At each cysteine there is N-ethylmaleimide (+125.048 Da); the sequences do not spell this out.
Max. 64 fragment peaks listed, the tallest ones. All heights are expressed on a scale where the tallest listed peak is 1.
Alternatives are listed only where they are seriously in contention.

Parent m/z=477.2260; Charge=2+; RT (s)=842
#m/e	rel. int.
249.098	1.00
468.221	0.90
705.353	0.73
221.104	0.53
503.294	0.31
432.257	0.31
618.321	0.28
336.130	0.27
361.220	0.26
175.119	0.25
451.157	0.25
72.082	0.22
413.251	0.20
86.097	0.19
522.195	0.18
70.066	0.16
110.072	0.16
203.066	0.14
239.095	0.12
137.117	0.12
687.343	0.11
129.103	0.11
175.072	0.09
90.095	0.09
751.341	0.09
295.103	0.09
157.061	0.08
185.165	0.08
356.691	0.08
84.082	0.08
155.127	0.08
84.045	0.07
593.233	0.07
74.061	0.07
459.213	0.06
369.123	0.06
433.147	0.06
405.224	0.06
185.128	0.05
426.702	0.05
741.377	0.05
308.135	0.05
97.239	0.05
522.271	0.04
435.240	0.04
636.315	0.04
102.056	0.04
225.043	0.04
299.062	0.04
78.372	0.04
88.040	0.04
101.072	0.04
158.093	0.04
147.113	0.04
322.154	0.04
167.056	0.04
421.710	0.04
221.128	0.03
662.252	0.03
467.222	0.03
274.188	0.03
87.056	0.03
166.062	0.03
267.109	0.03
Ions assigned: 72.082 V immonium, 84.045 a1+, 88.040 D immonium, 101.072 Q immonium, 110.072 H immonium, 158.093 y1-NH3+, 175.072 internal SD-CO, 175.119 y1+, 203.066 internal SD, 221.104 a2+, 249.098 b2+, 274.188 y2+, 308.135 a3+, 336.130 b3+, 361.220 y3+, 421.710 y8++, 432.257 y4+, 433.147 b4-H2O+, 451.157 b4+, 468.221 p-H2O++, 503.294 y5+, 522.195 b5+, 593.233 b6+, 618.321 y6+, 662.252 b7-H2O+, 687.343 y7-H2O+, 705.353 y7+
Sequence: [-17.0265]-QHSDAASVR
Confidence: 0.99
Modified residues: cyclisation to pyroglutamate on the N-terminus; Monoisotopic mass: 952.4363 Da; Error: +1.2 ppm; Bond coverage: 8 of 8; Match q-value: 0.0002; Precursor neutral mass: 952.437 Da

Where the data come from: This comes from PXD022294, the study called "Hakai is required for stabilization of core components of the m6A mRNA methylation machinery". This one is from Drosophila melanogaster. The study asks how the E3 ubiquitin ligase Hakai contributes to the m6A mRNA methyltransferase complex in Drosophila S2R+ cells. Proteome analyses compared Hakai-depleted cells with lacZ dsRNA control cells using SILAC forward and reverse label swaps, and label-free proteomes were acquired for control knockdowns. Recorded for this sample: strain: S2R+; material: cells; silac mix: Hakai knockdown (heavy) vs lacZ control knockdown (light), forward. Enzyme used for proteolysis: trypsin. Acquired on Q Exactive Plus with HCD.